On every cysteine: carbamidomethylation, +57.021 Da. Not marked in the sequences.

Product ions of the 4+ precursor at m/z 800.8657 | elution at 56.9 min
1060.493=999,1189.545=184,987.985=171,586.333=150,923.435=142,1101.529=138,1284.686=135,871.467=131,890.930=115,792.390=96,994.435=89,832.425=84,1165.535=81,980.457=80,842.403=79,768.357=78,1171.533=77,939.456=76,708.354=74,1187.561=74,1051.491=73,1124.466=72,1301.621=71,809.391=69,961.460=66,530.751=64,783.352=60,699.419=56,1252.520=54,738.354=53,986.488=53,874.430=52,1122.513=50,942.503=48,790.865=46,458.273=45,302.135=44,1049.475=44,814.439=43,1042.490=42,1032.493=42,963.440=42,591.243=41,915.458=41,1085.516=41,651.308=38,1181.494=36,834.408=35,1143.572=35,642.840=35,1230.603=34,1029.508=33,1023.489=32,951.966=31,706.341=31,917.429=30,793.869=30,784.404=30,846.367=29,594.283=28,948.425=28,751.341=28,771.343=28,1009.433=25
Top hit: RHASFSCYDGASGTSPSTTSGGSAGDLGAPVSR (confidence 90%)
Modified residues: only the fixed ones
Chemical formula: C130H202N42O51S
Mass error: +3.5 ppm
Intensity explained: 18%
Precursor neutral mass: 3199.434 Da
Marked peaks:
458.273,y4
586.333,y6
699.419,y7
814.439,y8
871.467,y9
942.503,y10
1143.572,y13
1230.603,y14
846.367,b7
1009.433,b8
1124.466,b9
1181.494,b10
591.243,b10++
1252.520,b11
708.354,y16-NH3++

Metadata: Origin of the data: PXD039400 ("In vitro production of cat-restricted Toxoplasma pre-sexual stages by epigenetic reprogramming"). Organisms in this study: Homo sapiens and Toxoplasma gondii RH. Sample details: strain: RH AP2XII-1 mAID / AP2XI-2 mAID; material: infected human foreskin fibroblast cells; genotype: AP2XII-1 and AP2XI-2 conditional double knockdown (auxin-inducible degron); treatment: indole-3-acetic acid (AP2 depletion); time: 48 h; medium: DMEM with 10% fetal bovine serum. The digest was prepared with trypsin. The instrument in this experiment was Q Exactive HF.